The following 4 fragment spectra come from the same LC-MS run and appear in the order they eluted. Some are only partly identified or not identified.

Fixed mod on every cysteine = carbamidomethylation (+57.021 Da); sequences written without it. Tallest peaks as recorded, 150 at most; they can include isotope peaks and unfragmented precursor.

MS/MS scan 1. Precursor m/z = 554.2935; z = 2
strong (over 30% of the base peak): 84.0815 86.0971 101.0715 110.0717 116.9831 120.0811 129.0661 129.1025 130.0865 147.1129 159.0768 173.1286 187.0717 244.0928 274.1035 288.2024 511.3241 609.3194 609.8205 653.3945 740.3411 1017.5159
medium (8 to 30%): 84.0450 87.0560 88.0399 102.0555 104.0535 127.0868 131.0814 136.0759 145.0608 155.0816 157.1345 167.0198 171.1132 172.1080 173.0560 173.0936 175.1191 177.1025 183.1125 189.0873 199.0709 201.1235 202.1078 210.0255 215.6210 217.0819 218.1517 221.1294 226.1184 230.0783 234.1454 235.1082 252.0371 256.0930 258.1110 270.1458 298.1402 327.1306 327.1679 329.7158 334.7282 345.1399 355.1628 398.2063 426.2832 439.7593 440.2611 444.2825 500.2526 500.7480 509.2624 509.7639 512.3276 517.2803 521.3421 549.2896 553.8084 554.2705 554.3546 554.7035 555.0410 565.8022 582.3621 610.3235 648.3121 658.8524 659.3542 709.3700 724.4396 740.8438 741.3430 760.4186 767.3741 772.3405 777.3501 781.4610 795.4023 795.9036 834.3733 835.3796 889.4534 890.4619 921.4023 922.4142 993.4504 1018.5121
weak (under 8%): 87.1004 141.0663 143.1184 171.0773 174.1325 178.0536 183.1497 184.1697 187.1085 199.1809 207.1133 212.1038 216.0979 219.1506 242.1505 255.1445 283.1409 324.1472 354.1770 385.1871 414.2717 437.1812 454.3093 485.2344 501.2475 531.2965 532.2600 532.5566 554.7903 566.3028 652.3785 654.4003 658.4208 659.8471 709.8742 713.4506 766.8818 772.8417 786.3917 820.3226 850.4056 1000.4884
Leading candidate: N[Deamidated]GGPGAAAPPVAK
Est. probability: 0.98
Backbone bonds with an ion: 10 of 12
From protein: Uncharacterized protein (Esi_0173_0067, D7FN35)
Peak assignments:
y1 147.11
y2 218.15
y4 414.27
y5 511.32
y6 582.36
y7 653.39
y8 724.44
y9 781.46
y10 2+ 439.76
b2 173.06
b3 230.08
b4 327.13
y1-H2O 129.10
y1-NH3 130.09
y2-NH3 201.12
b6-H2O 437.18
a1 88.04
a2 145.06
imm(K-NH3) 84.08
y10 2+ 13C 440.26
y5 13C 512.33
y7 13C 654.40

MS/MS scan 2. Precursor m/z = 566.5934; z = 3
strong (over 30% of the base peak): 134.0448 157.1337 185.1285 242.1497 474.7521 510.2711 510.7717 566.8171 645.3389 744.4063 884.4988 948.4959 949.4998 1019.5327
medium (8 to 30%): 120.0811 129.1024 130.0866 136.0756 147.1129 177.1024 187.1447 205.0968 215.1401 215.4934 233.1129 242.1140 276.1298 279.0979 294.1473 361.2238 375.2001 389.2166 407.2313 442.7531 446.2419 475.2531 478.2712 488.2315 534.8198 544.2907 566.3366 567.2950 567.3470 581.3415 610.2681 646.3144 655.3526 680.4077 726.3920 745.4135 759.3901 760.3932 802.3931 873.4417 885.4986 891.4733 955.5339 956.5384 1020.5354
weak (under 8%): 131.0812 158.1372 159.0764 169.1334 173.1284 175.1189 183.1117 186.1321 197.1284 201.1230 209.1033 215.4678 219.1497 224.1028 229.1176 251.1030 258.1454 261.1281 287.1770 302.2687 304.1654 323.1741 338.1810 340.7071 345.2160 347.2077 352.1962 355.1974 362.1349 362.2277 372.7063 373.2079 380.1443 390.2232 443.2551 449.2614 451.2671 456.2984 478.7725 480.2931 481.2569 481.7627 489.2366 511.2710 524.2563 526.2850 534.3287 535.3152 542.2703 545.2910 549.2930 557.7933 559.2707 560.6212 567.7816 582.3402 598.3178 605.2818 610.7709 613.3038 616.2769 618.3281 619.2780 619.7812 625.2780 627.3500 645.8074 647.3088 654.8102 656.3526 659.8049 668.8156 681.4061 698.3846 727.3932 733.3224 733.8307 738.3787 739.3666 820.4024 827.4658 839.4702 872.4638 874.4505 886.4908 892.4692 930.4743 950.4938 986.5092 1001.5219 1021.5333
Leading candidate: YDTVHGKYDGTVEVD
Est. probability: 0.60
Peak assignments:
y1 134.04
y2 233.11
b2 279.10
b3 380.14
b5 616.28
b11 2+ 619.28
b12 2+ 668.82
b13 2+ 733.32
b3-H2O 362.13
b11-H2O 2+ 610.27
a2 251.10
imm(Y) 136.08
b11-H2O 2+ 13C 610.77
b11 2+ 13C 619.78
b13 2+ 13C 733.83

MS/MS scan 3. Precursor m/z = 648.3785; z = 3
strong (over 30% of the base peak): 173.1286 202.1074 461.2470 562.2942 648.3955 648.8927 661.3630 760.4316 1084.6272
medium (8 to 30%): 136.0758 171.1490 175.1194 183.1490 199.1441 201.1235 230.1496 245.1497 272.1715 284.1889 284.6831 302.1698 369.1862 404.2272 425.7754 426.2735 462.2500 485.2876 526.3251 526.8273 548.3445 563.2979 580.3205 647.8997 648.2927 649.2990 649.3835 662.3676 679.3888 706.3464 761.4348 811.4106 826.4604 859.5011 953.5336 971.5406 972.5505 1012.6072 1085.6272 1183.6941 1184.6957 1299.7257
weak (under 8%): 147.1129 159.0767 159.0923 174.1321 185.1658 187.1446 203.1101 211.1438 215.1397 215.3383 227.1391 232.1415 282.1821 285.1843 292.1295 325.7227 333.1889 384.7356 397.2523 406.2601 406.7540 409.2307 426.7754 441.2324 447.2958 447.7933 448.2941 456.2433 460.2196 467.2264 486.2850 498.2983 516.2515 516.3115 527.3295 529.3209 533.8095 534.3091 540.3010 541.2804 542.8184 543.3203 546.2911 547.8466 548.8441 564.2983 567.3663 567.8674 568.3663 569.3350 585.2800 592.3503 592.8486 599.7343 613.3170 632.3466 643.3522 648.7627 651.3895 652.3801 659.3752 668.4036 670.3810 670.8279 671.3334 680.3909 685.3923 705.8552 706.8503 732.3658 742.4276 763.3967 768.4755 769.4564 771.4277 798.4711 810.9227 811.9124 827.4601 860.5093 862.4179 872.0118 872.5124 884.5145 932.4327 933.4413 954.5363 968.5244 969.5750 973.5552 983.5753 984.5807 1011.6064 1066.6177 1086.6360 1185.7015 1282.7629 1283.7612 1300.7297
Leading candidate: SITLTKPETIVVVTGATGR
Est. probability: 0.99
Backbone bonds with an ion: 13 of 18
From protein: NAD(P)-binding domain-containing protein (Esi_0120_0054, D7FIH3)
Peak assignments:
y1 175.12
y2 232.14
y3 333.19
y4 404.23
y5 461.25
y6 562.29
y7 661.36
y8 760.43
y9 859.50
y13 1299.73
y17 2+ 872.01
b2 201.12
b3 302.17
b9 971.54
b10 1084.63
b10 2+ 542.82
b11 1183.69
b11 2+ 592.35
b12 1282.76
y7-H2O 643.35
y8-H2O 742.43
b9-H2O 953.53
b10-H2O 1066.62
b10-H2O 2+ 533.81
a2 173.13
TG internal 159.08
VV-CO internal 171.15
IT-CO internal 187.14
VV internal 199.14
IT internal 215.14
TK internal 230.15
PETI internal 441.23
TKPE internal 456.24
PETIV internal 540.30
a2 13C 174.13
y5 13C 462.25
b10-H2O 2+ 13C 534.31
b10 2+ 13C 543.32
y6 13C 563.30
y6 13C2 564.30
b11 2+ 13C 592.85
y7 13C 662.37
y8 13C 761.43
y9 13C 860.51
y17 2+ 13C 872.51
b9-H2O 13C 954.54
b9 13C 972.55
b9 13C2 973.56
b10 13C 1085.63
b10 13C2 1086.64
b11 13C 1184.70
b11 13C2 1185.70
b12 13C 1283.76
y13 13C 1300.73

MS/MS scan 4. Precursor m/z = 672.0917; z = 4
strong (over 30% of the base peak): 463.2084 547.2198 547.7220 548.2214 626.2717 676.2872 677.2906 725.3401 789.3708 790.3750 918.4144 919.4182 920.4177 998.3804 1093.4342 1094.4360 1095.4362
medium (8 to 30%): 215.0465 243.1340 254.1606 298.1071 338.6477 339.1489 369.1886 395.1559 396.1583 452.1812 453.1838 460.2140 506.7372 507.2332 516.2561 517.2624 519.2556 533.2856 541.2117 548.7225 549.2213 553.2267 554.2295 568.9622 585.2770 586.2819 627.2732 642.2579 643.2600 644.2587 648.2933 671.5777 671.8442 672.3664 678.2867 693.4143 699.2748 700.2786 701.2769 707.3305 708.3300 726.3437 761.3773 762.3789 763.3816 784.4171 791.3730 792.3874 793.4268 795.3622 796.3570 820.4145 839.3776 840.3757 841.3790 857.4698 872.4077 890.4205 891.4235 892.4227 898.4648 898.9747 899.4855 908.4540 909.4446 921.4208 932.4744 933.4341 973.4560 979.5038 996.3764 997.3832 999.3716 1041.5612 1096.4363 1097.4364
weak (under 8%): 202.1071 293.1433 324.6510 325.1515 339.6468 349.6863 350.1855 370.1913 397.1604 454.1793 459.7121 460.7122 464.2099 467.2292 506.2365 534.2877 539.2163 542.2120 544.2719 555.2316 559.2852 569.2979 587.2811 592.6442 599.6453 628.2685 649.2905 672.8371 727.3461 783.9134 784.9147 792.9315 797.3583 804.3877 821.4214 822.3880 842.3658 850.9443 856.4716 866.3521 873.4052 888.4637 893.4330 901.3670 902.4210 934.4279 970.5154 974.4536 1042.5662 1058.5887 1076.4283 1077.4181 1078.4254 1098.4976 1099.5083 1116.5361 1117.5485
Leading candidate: RQAMGYIYDKQLVHALFESGAER via the M+3 peak
Est. probability: 0.45
Could also be: RQAMGYIYDKQ[Deamidated]LVHALFESGAER via the M+2 peak, 0.30
Either deamidation, or the instrument picked a heavier isotope.
Peak assignments for the leading candidate:
y5 519.26
y6 648.29
y6 2+ 324.65
y7 795.36
y8 908.45
y9 979.50
y10 1116.54
y14 2+ 792.93
b5 544.27
b6 707.33
b7 820.41
b9 1098.50
b13 2+ 783.91
y8-H2O 890.42
y8-NH3 891.42
y14-NH3 2+ 784.42
b19-NH3 2+ 1117.55
y6 2+ 13C 325.15
y6 13C 649.29
b6 13C 708.33
y14-NH3 2+ 13C 784.91
y14 2+ 13C 793.43
b7 13C 821.42
y8-NH3 13C 892.42
y8-NH3 13C2 893.43
b9 13C 1099.51

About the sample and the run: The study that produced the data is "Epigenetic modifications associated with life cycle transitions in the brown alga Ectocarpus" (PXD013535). Sample: Ectocarpus siliculosus. Conditions of this sample: strain: Ec32; material: histones from isolated nuclei; extract: acid-extracted histones, SDS-PAGE gel band, protease digest. Peptides were produced with trypsin as the protease. Peptides were fragmented with HCD and the spectra were recorded on Q Exactive HF-X.